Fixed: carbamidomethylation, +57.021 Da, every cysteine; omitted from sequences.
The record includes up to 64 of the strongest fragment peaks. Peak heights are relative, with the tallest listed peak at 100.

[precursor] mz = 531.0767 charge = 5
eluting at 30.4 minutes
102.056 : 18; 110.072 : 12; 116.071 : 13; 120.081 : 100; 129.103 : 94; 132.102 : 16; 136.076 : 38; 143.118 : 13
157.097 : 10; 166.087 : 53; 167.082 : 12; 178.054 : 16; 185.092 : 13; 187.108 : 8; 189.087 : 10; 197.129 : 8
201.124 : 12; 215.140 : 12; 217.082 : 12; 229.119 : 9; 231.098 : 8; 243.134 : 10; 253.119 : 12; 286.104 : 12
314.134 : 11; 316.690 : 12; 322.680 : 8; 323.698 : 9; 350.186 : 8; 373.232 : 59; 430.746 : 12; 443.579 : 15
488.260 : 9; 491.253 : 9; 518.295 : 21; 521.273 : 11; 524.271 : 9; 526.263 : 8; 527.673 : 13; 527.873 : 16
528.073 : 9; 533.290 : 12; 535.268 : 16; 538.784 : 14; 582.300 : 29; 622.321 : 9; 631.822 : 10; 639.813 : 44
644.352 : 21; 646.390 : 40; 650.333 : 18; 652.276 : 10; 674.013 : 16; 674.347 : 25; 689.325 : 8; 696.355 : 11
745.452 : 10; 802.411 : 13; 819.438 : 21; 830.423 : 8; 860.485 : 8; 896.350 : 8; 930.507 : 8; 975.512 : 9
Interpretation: KERYELKPSELDSTDDVKRTEL (firm)
Mods: none | Elemental formula: C113H187N31O42 | Monoisotopic mass: 2650.3450 Da | Share of listed intensity explained: 42% | Cleavages seen: 11 of 21
Matched peaks:
  102.06 Imm-E
  132.10 y(1)
  136.08 Imm-Y
  243.13 y(2)-18
  314.13 internal PSE
  323.70 y(5)^2
  373.23 y(6)^2
  430.75 y(7)^2
  488.26 y(8)^2
  518.30 y(4)
  527.67 parent-17^5
  527.87 parent-17^5 isotope
  528.07 parent-17^5 2nd isotope
  538.78 y(9)^2
  582.30 y(10)^2
  622.32 b(10)-17^2
  639.81 y(11)^2
  646.39 y(5)
  689.33 b(5)-17
  696.36 y(12)^2
  745.45 y(6)
  802.41 b(6)-17
  819.44 b(6)
  830.42 b(14)-17^2
  860.49 y(7)
  930.51 b(7)-17
  975.51 y(8)

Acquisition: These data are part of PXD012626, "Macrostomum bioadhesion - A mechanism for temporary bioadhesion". The analysed material came from Macrostomum lignano. The sample: strain: DV1; material: tail tissue; extract: deglycosylated. Digest: Lys-N. MS instrument: Q Exactive | fragmentation: HCD.